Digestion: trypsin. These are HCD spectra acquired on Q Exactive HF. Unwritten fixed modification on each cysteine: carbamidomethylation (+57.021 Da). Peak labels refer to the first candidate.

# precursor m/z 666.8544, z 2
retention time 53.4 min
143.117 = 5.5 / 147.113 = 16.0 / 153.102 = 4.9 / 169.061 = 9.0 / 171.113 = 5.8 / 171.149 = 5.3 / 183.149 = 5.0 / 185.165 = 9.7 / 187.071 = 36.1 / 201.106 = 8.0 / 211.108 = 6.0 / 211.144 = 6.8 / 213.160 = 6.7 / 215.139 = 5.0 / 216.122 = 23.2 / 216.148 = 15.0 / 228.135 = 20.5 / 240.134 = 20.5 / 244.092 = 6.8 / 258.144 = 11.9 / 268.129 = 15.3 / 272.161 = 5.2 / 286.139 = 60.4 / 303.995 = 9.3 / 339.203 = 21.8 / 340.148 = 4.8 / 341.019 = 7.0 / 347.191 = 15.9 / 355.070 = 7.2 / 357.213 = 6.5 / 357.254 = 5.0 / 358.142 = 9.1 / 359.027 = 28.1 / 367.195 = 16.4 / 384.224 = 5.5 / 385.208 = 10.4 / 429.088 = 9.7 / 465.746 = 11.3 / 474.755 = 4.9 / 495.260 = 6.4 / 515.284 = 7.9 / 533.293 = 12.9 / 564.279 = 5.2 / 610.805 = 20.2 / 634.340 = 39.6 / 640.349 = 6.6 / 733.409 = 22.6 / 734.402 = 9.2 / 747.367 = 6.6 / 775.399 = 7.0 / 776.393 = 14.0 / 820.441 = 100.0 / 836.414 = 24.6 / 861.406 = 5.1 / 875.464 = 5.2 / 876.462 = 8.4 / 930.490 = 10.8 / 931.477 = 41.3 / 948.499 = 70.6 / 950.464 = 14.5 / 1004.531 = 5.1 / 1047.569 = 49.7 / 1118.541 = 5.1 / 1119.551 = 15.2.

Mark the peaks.
ion	m/z
y1 +K	147.113
y3 +AE	347.191
y5 +SV	533.293
y6 +T	634.340
y7 +V	733.409
y8 +S	820.441
y9 +Q	948.499
y9^2	474.755
y10 +V	1047.569
b2 +EG	187.071
b3 +V	286.139
b4 +V	385.208
y5-H2O	515.284
y9-H2O	930.490
y9-NH3	931.477
y9-H2O^2	465.746
b2-H2O	169.061
b3-H2O	268.129
b4-H2O	367.195
b5-H2O	495.260
a3	258.144
a4	357.213
int(VA-CO)	143.117
int(VA)	171.113
int(VQ)	228.135
int(GVVQ)	384.224

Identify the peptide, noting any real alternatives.
EGVVQSVTSVAEK
Reliability: 0.99

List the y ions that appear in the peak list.
y1, y3, y5, y6, y7, y8, y9 and y10.

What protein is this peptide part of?
Gamma-synuclein (SNCG, Q9NZ50), residues 46 to 58.

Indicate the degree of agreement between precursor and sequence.
The calculated m/z comes out at 666.8539, for an error of +0.7 ppm.

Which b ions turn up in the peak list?
b2, b3 and b4.